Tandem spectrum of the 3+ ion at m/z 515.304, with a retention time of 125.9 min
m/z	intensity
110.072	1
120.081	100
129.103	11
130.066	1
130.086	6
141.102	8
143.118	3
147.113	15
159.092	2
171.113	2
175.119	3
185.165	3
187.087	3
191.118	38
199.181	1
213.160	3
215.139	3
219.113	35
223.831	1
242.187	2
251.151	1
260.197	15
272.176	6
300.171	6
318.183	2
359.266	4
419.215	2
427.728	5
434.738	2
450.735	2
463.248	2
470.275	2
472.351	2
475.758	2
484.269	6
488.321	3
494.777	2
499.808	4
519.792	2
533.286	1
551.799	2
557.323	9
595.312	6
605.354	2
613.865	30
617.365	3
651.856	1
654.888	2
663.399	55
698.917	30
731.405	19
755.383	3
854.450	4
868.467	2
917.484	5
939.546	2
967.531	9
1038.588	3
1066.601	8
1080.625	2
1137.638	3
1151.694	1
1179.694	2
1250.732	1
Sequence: FAVLDRNQQLVIK
Chance of being right: 0.99
PTMs: none
Chemical formula: C70H118N20O19
Calculated mass: 1542.8882 Da
Taxon: Drosophila melanogaster
Order not fixed by the main ion series: R6-Q9
Fragment ions: 120.081 (imm F), 129.103 (y1-H2O), 130.086 (y1-NH3), 143.118 (internal AV-CO), 147.113 (y1), 171.113 (internal AV), 185.165 (internal VL-CO), 191.118 (a2), 213.160 (internal VL), 219.113 (b2), 242.187 (y2-H2O), 260.197 (y2), 300.171 (b3-H2O), 318.183 (b3), 359.266 (y3), 472.351 (y4), 499.808 (y8^2), 557.323 (y9^2), 605.354 (y10-NH3^2), 613.865 (y10^2), 654.888 (y11-NH3^2), 663.399 (y11^2), 698.917 (y12^2)

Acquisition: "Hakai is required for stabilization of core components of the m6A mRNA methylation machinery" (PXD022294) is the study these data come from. The sample derives from Drosophila melanogaster. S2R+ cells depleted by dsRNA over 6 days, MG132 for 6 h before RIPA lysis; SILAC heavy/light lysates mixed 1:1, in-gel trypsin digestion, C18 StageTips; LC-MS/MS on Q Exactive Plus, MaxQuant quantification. Digestion: trypsin. Instrument used: Q Exactive Plus. Fragmentation used: HCD.